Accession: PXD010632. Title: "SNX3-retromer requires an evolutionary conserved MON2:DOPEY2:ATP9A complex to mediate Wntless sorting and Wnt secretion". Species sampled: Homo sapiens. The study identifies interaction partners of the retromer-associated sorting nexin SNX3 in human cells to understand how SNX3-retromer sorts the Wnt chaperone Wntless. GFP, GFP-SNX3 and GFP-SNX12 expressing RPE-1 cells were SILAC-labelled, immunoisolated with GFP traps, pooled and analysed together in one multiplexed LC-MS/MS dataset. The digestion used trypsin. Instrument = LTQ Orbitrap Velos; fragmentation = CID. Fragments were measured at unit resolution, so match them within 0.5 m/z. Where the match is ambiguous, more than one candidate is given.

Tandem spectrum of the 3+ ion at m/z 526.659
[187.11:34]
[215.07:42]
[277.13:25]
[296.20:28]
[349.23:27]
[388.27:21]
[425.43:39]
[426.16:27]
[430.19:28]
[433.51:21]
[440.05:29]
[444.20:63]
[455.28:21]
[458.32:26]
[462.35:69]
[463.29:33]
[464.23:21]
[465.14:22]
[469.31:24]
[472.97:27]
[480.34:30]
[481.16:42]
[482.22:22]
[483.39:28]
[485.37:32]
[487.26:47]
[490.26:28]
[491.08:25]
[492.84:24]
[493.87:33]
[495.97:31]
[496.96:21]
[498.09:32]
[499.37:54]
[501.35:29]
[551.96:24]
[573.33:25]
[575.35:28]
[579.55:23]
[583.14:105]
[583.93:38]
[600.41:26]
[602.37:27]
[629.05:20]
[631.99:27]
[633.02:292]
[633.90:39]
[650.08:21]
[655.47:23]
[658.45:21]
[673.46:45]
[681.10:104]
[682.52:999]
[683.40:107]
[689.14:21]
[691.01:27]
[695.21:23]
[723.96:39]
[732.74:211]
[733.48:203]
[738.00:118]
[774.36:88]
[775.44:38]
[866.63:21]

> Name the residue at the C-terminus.
K = lysine.

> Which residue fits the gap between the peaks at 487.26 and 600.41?
Measured gap 113.15 versus residue mass 113.08: a match to leucine or isoleucine (L/I).

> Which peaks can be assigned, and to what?
| m/z | ion |
|---|---|
| 487.26 | y4 |
| 600.41 | y5 +I |
| 866.63 | y7 +HE |
| 583.14 | y10²⁺ +DAL |
| 633.02 | y11²⁺ +V |
| 682.52 | y12²⁺ +V |
| 732.74 | y13²⁺ +T |
| 215.07 | b2 +IT |

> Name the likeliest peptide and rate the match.
ITVVDALHEIPVK(+8.01)K(+8.01), probability 0.99

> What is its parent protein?
Insulin-like growth factor-binding protein 7 (IGFBP7, Q16270), residues 263 to 276.

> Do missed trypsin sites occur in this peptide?
No missed cleavages.

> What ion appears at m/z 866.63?
m/z 866.63 is y7: the last 7 residues (HEIPVKK), charge 1+.

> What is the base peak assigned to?
The peak at m/z 682.52 is y12²⁺: the last 12 residues (VVDALHEIPVKK), charge 2+.